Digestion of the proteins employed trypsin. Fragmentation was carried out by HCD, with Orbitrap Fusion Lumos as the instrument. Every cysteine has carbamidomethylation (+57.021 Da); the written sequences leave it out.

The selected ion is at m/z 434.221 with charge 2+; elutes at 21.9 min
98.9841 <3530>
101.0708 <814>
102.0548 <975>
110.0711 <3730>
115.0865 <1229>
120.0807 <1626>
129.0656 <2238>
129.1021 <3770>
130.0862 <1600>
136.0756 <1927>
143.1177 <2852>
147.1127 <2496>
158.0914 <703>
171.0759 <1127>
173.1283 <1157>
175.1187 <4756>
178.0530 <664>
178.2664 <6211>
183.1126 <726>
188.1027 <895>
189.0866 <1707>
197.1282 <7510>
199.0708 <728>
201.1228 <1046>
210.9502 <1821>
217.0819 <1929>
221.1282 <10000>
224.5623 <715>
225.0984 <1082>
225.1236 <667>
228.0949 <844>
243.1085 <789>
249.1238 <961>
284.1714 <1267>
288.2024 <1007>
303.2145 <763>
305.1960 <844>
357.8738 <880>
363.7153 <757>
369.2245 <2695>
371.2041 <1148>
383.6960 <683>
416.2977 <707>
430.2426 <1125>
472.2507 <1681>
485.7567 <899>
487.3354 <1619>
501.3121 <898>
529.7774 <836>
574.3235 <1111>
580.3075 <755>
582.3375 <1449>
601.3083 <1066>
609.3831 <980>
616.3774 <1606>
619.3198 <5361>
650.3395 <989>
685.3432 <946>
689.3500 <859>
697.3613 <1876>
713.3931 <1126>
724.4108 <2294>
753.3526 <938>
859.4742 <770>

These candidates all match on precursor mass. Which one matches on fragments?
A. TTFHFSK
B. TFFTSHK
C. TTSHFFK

It's B: TFFTSHK. b and y ion matches: 2 for A, 7 for B and 2 for C.

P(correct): 99%
Peak labels:
  110.07 immonium H
  120.08 immonium F
  129.10 y1-H2O
  130.09 y1-NH3
  147.11 y1
  221.13 a2
  249.12 b2
  284.17 y2
  371.20 y3
  383.70 y6++
  472.25 y4
  601.31 y5-H2O
  619.32 y5